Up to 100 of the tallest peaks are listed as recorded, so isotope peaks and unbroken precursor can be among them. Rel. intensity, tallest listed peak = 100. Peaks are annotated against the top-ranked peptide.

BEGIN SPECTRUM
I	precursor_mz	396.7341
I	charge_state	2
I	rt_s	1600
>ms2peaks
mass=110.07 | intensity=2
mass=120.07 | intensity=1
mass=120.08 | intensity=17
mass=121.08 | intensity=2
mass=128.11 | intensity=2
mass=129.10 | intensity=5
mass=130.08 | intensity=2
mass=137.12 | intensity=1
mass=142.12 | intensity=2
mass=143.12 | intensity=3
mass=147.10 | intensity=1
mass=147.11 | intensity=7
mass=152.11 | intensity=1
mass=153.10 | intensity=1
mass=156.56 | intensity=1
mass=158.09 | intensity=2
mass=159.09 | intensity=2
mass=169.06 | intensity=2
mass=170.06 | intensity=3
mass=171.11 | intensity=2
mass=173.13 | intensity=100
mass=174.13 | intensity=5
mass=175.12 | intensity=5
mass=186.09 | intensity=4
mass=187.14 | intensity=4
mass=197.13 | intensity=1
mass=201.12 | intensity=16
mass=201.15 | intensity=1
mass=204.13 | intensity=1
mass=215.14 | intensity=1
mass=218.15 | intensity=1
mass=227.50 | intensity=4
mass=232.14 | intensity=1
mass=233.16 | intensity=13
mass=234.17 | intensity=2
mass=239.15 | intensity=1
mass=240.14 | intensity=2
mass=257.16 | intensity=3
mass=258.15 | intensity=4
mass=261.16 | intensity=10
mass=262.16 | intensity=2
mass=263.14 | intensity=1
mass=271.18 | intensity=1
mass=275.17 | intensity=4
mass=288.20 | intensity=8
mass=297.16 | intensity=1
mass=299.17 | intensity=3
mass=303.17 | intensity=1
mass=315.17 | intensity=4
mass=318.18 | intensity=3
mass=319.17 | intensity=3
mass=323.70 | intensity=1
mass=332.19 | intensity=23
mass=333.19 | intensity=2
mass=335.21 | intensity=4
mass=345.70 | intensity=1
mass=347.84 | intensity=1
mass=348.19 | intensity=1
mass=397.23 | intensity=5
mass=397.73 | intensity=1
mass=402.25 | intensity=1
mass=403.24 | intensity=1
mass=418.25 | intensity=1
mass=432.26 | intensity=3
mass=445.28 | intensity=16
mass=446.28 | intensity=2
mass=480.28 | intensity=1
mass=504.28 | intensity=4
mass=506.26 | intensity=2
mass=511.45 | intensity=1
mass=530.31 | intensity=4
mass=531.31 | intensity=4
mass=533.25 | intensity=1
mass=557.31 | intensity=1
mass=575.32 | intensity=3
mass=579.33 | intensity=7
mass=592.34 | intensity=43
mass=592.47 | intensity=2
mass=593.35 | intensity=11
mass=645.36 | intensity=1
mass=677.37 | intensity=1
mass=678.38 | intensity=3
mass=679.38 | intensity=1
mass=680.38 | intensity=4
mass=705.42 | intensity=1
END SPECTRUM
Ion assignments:
| m/z | ion |
|---|---|
| 173.13 | a2 |
| 592.34 | y5 |
| 332.19 | y3 |
| 120.08 | immonium F |
| 445.28 | y4 |
| 201.12 | b2 |
| 233.16 | internal-LF-28 |
| 593.35 | y5 13C |
| 261.16 | internal-LF |
| 147.11 | y1 |
| 174.13 | a2 13C |
| 129.10 | y1-18 |
| 258.15 | y2-17 |
| 275.17 | y2 |
| 315.17 | y3-17 |
| 186.09 | internal-GQ |
| 143.12 | internal-LG-28 |
| 299.17 | internal-LGQ |
| 318.18 | internal-FLG |
| 257.16 | y2-18 |
| 575.32 | y5-17 |
| 333.19 | y3 13C |
| 234.17 | internal-LF-28 13C |
| 121.08 | immonium F 13C |
| 446.28 | y4 13C |
| 158.09 | internal-GQ-28 |
| 171.11 | internal-LG |
| 130.08 | y1-17 |
| 348.19 | b3 |
| 705.42 | y6 |
Leading candidate: SLFLGQK
ID confidence: secure
Mods: none | Calculated mass: 791.4541 Da | Explained intensity: 73% | Backbone bonds with an ion: 6 of 6 | Protein's organism: Bos taurus | Observed mass: 791.454 Da

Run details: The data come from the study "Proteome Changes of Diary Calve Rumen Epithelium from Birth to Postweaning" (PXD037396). Species of origin: Bos taurus. Sample conditions: strain: Holstein; material: rumen epithelium. The proteins were cleaved with trypsin. Fragmentation was carried out by HCD, with Q Exactive HF as the instrument.